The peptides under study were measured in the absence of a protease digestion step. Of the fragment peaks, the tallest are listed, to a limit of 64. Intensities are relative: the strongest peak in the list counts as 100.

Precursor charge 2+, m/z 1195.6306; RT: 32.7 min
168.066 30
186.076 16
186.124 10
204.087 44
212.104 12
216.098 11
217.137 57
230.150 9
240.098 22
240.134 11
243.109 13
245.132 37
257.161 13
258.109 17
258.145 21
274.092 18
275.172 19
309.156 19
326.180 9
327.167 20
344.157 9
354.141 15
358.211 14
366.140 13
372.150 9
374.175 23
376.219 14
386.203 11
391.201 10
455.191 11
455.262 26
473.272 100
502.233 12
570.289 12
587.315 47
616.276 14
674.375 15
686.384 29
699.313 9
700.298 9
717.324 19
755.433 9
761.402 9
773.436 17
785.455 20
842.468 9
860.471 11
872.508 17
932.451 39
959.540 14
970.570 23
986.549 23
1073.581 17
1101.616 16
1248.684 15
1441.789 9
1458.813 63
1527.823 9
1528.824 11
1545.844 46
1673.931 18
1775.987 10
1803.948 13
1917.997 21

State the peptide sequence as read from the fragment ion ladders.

Precursor neutral mass is 2389.247 Da (m/z 1195.6306, charge state 2+).

y ladder, read from the C-terminal end, beginning with water plus a proton (19.018):
y2 275.172: +256.154 = a gap consistent with K + Q
y3 376.219: +101.047 = T
y4 473.272: +97.053 = P
y5 587.315: +114.043 = N
y6 686.384: +99.069 = V
y7 785.455: +99.071 = V
y9 970.570: +185.115 = a gap consistent with G + K
y10 1101.616: +131.046 = M
y11 1248.684: +147.068 = F
y13 1458.813: +210.129 = a gap consistent with L/I + P
y14 1545.844: +87.031 = S
y15 1673.931: +128.087 = K
End of the y ladder to MH+: 716.32 = unidentified residues

Starting from a proton (1.007), the b series reads from the N-terminus:
b2 245.132: +244.125 = a gap consistent with F + P, or L/I + M
b3 374.175: +129.043 = E
b4 502.233: +128.058 = Q
b5 616.276: +114.043 = N
b6 717.324: +101.048 = T
b8 932.451: +215.127 = a gap consistent with K + S
b? 1803.948: +871.497 = unidentified residues
b? 1917.997: +114.049 = N

Putting the steps together: [gap 244.125]EQNTKS[gap 210.129]FM[gap 185.115]VVNPT[gap 256.154]. This is not a full sequence.

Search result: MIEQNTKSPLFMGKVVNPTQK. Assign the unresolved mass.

244.125 = MI (calculated 244.125)
210.129 = PL (calculated 210.137)
185.115 = GK (calculated 185.116)
256.154 = QK (calculated 256.154)
Its calculated mass is 2389.250 Da, and the precursor gives 2389.247.

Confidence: high, 99%
Interpreted peaks: internal-GK (186.124) | internal-NP (212.104) | internal-NT (216.098) | a2 (217.137) | internal-TK (230.150) | internal-EQ-H2O (240.098) | internal-QN (243.109) | b2 (245.132) | y2-H2O (257.161) | internal-EQ (258.109) | y2-NH3 (258.145) | y2 (275.172) | internal-PTQ-H2O (309.156) | internal-PTQ (327.167) | internal-QNT (344.157) | internal-EQN-H2O (354.141) | y3-H2O (358.211) | internal-EQN (372.150) | b3 (374.175) | y3 (376.219) | y4-H2O (455.262) | y4 (473.272) | b4 (502.233) | y5-NH3 (570.289) | y5 (587.315) | b5 (616.276) | y6 (686.384) | b6-H2O (699.313) | b6-NH3 (700.298) | b6 (717.324) | y7 (785.455) | b8 (932.451) | y9 (970.570) | y10 (1101.616) | y11 (1248.684) | y13-NH3 (1441.789) | y13 (1458.813) | y14-H2O (1527.823) | y14-NH3 (1528.824) | y14 (1545.844) | y15 (1673.931) | b16 (1803.948) | b17 (1917.997)